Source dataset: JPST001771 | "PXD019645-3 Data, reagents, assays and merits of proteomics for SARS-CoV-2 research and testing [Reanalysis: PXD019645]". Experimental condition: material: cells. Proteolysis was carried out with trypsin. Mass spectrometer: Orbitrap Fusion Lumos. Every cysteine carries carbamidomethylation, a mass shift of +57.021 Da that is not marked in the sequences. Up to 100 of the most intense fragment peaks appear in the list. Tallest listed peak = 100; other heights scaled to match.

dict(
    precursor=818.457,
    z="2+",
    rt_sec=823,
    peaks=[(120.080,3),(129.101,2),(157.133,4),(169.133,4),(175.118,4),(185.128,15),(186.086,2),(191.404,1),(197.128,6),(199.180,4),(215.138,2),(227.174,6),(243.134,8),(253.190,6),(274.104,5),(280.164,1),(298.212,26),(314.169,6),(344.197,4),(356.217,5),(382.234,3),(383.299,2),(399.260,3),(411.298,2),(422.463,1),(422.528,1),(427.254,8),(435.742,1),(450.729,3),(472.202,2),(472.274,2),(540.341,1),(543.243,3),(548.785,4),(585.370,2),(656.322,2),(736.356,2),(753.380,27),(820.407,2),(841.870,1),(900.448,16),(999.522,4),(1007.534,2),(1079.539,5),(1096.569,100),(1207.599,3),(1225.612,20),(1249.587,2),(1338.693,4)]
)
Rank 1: LALLEPVFPIACHR
Match probability: 0.99
Modified residues: only the fixed ones
Formula: C76H122N20O18S
Explained intensity: 87%
Backbone bonds with an ion: 11 of 13
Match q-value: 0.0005
Precursor neutral mass: 1634.899 Da
Ions assigned: y9 (1096.569), y6 (753.380), b3 (298.212), y10 (1225.612), y7 (900.448), b2 (185.128), int(ALLE) (427.254), int(LE) (243.134), int(PV) (197.128), int(LL) (227.174), y9-NH3 (1079.539), int(LLE) (356.217), y1 (175.118), int(LL-CO) (199.180), a2 (157.133), y8 (999.522), int(PVF) (344.197), int(PV-CO) (169.133), y9 2+ (548.785), y11 (1338.693), y7 2+ (450.729), y4 (543.243), y10-H2O (1207.599), immonium F (120.080), int(LE-CO) (215.138), y5 (656.322), a4 (383.299), b4 (411.298), y3 (472.202), y6-NH3 (736.356), b5 (540.341)